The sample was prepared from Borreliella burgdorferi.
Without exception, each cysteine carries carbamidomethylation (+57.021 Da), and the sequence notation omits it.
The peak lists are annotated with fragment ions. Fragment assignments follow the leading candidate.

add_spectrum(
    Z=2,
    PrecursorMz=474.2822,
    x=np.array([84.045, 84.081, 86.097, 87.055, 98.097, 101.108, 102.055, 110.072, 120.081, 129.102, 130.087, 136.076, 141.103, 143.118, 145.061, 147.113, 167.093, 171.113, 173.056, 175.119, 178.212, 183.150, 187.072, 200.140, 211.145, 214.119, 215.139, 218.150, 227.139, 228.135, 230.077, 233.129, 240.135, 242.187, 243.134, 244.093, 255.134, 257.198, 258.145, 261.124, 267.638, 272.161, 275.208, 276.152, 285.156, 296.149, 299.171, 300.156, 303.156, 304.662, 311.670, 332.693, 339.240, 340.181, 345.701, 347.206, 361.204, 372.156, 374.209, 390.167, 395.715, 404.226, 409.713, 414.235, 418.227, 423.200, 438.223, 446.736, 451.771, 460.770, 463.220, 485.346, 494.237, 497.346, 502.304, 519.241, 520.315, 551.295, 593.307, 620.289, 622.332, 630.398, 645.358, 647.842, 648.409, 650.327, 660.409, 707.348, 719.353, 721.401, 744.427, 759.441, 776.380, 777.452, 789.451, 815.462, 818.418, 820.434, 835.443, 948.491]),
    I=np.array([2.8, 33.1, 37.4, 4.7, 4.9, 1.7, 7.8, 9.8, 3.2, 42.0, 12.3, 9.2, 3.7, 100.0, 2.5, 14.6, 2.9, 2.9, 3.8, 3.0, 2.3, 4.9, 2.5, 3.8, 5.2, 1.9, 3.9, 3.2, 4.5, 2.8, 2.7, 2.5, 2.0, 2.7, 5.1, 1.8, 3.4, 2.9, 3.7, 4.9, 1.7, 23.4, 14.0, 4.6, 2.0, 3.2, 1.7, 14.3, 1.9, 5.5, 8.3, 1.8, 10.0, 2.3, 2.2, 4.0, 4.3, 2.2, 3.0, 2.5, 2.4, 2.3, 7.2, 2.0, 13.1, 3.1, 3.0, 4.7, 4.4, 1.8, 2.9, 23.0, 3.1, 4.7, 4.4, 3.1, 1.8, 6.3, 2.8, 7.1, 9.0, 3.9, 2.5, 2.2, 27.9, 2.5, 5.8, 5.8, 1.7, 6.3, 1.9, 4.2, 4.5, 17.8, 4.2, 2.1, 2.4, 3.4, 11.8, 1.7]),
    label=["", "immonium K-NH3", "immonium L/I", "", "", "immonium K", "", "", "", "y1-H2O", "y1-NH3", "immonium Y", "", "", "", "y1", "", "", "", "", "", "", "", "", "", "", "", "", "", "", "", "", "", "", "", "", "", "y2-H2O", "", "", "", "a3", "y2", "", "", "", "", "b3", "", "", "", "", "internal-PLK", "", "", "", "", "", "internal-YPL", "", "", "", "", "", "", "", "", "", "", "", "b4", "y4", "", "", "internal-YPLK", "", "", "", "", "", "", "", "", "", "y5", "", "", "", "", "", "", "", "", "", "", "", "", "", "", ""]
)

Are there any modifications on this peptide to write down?
Yes, the peptide is modified: acetylation on the N-terminus.

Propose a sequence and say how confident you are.
[Acetyl]-IGSYPLKK
Probability correct: 99%
Other candidates: n/a

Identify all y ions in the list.
y1, y2, y4 and y5.

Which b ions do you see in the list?
b3 and b4.

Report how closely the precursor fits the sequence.
m/z calculated: 474.2817. Resulting error: +1.1 ppm.

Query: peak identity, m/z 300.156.
You are looking at b3 at m/z 300.156, which corresponds to the first 3 residues (IGS), charge 1+.